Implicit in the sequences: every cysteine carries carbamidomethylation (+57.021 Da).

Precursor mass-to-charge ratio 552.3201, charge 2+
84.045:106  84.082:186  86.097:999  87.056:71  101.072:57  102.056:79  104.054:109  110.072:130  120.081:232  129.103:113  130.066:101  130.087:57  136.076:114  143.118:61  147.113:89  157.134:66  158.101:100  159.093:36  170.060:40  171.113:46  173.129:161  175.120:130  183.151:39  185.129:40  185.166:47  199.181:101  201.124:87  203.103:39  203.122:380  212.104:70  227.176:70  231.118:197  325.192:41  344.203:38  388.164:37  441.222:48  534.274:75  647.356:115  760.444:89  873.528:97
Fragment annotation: imm. L/I 86.097, a2+ 203.122, b2+ 231.118, imm. K-NH3 84.082, y5+ 647.356, y1-H2O+ 129.103, imm. M 104.054, int(IL-CO) 199.181, y7+ 873.528, y6+ 760.444, y1+ 147.113, y4+ 534.274, imm. N 87.056, int(IL) 227.176, y1-NH3+ 130.087, b3+ 344.203, int(LCN) 388.164
First choice: MVILLCNLK
Reliability: confident
Calculated mass: 1102.6243 Da; Intensity explained: 60%; Cleavages seen: 5 of 8; Source protein: Aminoacyl tRNA synthase complex-interacting multifunctional protein 1 (AIMP1, Q12904); Residues: 206-214; Organism: Homo sapiens

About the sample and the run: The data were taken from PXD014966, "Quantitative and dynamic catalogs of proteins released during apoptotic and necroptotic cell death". The sample under study is from Homo sapiens. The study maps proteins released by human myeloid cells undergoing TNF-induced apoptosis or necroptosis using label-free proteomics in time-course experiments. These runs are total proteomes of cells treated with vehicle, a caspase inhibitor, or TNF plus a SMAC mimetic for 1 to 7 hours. Experimental condition: time: 1 h; method: label-free. Proteins were digested with trypsin. Fragmentation | HCD.